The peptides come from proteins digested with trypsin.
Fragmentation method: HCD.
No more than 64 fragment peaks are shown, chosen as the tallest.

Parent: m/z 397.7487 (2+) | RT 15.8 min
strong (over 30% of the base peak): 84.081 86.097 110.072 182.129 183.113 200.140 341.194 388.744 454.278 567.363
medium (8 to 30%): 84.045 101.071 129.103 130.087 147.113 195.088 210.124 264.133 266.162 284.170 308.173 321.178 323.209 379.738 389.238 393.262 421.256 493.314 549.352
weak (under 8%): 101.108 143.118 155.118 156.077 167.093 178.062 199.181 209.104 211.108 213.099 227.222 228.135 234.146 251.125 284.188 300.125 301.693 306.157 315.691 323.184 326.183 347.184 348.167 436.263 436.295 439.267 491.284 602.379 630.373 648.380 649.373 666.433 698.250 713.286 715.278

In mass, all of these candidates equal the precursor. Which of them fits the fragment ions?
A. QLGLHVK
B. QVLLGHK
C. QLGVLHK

Choice B (QVLLGHK). Count the b and y ions that match: 3 for A, 9 for B and 4 for C.

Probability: 0.99
Peak annotations:
147.113 y1
284.170 y2
341.194 y3
454.278 y4
567.363 y5
284.188 y5++
666.433 y6
228.135 b2
648.380 b6
129.103 y1-H2O
130.087 y1-NH3
266.162 y2-H2O
323.184 y3-H2O
210.124 b2-H2O
211.108 b2-NH3
323.209 b3-H2O
436.295 b4-H2O
493.314 b5-H2O
630.373 b6-H2O
315.691 b6-H2O++
101.071 a1
200.140 a2
388.744 parent-H2O++
389.238 parent-NH3++
167.093 int GH-CO
195.088 int GH
308.173 int LGH
421.256 int LLGH
84.045 immonium Q-NH3
84.081 immonium K-NH3
86.097 immonium L/I
101.108 immonium K
110.072 immonium H